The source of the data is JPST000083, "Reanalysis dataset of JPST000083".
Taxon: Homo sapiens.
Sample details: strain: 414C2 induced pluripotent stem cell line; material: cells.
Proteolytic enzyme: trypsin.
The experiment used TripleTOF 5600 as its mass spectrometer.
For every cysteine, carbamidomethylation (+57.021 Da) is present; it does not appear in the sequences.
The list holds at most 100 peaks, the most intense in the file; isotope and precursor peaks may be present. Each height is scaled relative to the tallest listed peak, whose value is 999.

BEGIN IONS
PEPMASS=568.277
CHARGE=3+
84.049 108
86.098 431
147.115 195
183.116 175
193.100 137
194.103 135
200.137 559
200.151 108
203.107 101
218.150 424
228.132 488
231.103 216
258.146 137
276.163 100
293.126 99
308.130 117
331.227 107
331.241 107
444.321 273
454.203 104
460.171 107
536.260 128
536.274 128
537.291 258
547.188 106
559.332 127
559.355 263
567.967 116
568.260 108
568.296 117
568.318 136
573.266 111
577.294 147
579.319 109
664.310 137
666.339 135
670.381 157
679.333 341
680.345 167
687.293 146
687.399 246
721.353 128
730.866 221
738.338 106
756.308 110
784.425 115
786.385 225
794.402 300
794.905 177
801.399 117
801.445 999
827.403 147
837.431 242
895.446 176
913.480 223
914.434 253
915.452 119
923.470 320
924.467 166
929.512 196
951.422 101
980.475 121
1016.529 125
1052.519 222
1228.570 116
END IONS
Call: NLTEDNSQNQDLIAK
Probability: 99%
Not ruled out: -
Modified residues: none; Calculated monoisotopic mass: 1701.8170 Da; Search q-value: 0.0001; Measured neutral mass: 1701.809 Da; Residues whose order the peaks leave open: N1-L2, T3-N6
Fragment ions: y7 at 801.45, a2 at 200.14, b2 at 228.13, Imm-L/I at 86.10, y2 at 218.15, y4 at 444.32, y5 at 559.36, y6 at 687.40, y14-17^2 at 786.39, y8 at 929.51, y1 at 147.12, y6-17 at 670.38, b6 at 687.29, y9 at 1016.53, y11-17 at 1228.57, y7-17 at 784.43, b7-18 at 756.31, y13^2 at 738.34